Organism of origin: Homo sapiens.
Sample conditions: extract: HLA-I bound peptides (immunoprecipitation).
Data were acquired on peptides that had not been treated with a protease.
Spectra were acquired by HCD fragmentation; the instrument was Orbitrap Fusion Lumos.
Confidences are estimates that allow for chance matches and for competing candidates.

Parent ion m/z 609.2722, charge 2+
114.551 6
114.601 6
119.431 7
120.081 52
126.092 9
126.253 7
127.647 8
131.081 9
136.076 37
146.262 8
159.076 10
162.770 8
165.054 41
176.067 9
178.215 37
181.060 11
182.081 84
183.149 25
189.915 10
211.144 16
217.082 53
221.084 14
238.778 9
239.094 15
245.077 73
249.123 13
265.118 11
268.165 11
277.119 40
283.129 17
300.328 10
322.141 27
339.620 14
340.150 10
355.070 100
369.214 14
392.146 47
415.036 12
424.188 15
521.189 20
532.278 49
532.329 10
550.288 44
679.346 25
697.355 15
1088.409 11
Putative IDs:
- DEFEFPIGTY: near certain
PTMs: none
Theoretical neutral mass: 1216.5288 Da
Precursor error: +0.8 ppm
Intensity explained: 67%
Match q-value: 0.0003
From protein: Complement receptor type 1 (CR1, P17927)
Taxon: Homo sapiens
Measured neutral mass: 1216.530 Da
Order taken from the database: D1-E2, P6-I7
What each peak is:
182.081 y1
283.129 y2
340.150 y3
550.288 y5
697.355 y6
245.077 b2
392.146 b3
521.189 b4
265.118 y2-H2O
322.141 y3-H2O
532.278 y5-H2O
679.346 y6-H2O
217.082 a2
131.081 int. GT-CO
159.076 int. GT
183.149 int. PI-CO
211.144 int. PI
249.123 int. EF-CO
268.165 int. PIG
277.119 int. EF
369.214 int. PIGT
424.188 int. FEF
120.081 immonium F
136.076 immonium Y